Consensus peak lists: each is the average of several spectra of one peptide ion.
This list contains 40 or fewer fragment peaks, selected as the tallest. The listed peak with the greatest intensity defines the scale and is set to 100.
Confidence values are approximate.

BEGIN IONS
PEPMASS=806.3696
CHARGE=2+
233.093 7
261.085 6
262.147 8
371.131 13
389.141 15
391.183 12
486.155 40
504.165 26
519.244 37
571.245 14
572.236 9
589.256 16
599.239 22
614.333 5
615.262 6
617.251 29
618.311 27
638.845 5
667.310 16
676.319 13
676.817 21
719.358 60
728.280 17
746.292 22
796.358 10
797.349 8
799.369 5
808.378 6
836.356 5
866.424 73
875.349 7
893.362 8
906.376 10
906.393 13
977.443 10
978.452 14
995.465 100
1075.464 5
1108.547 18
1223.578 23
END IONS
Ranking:
- EMQDIEFTVQESR | 99%
Mods: none
Calculated monoisotopic mass: 1610.7246 Da
Explained intensity: 84%
Backbone bonds with an ion: 9 of 12
Protein match: Pyruvate, phosphate dikinase 2 (PPDK2, Q42368)
Protein positions: 328-340
Organism: Zea mays
Residues whose order the peaks leave open: E1-M2, Q10-E11, S12-R13
Peak identities:
233.093,a2
261.085,b2
262.147,y2
371.131,b3-H2O
389.141,b3
486.155,b4-H2O
504.165,b4
519.244,y4
589.256,a5
599.239,b5-H2O
617.251,b5
618.311,y5
667.310,y11-H2O 2+
676.319,y11 2+
676.817,y11 2+ M+1
719.358,y6
728.280,b6-H2O
746.292,b6
797.349,parent-H2O 2+
866.424,y7
875.349,b7-H2O
893.362,b7
995.465,y8
1075.464,b9-H2O
1108.547,y9
1223.578,y10

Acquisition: Organism: Zea mays. Acquired with CID fragmentation.